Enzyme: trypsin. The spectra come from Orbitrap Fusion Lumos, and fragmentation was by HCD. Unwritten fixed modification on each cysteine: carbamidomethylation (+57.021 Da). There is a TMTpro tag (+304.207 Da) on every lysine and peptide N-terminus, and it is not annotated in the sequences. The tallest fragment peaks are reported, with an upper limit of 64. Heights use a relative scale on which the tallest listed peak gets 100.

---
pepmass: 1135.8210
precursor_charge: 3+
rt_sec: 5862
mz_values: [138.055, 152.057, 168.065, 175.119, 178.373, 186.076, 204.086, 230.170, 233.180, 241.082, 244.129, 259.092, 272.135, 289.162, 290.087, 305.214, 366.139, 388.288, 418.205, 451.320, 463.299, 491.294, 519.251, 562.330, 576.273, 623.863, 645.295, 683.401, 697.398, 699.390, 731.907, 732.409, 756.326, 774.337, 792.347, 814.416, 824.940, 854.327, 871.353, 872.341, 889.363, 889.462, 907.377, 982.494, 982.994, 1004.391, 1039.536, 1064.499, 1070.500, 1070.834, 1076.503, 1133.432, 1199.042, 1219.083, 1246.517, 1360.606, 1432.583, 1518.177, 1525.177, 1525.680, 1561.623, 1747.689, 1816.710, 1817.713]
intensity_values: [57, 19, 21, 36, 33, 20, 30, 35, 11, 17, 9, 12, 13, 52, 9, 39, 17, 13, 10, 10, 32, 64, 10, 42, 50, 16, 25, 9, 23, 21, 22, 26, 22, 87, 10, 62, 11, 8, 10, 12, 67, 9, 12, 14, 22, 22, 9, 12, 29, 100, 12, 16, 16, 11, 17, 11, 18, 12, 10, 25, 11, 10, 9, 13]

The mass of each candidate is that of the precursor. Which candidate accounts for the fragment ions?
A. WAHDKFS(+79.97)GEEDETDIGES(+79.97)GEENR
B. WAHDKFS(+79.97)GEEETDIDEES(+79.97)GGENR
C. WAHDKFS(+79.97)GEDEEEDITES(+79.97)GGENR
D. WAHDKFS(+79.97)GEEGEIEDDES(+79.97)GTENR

Answer D: WAHDKFS(+79.97)GEEGEIEDDES(+79.97)GTENR.

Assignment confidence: 0.99
Matched peaks: 774.337 y7-H3PO4 | 889.363 y8-H3PO4 | 491.294 b1 | 814.416 b4 | 289.162 y2 | 576.273 y5 | 562.330 b2 | 305.214 whole tag | 175.119 y1 | 463.299 a1 | 732.409 b7-H3PO4^2 iso1 | 645.295 y6-H3PO4 | 697.398 b6^2 | 982.994 b12-H3PO4^2 iso1 | 731.907 b7-H3PO4^2 | 1004.391 y9-H3PO4 | 699.390 b3 | 1432.583 y13-H3PO4 | 1246.517 y11-H3PO4 | 241.082 EE-H2O internal | 1133.432 y10-H3PO4 | 623.863 b5^2 | 982.494 b12-H3PO4^2 | 272.135 y2-NH3 | 259.092 EE internal | 824.940 b9-H3PO4^2 | 1561.623 y14-H3PO4 | 1747.689 y16-H3PO4 | 418.205 y3 | 519.251 y4 | 889.462 b10-H3PO4^2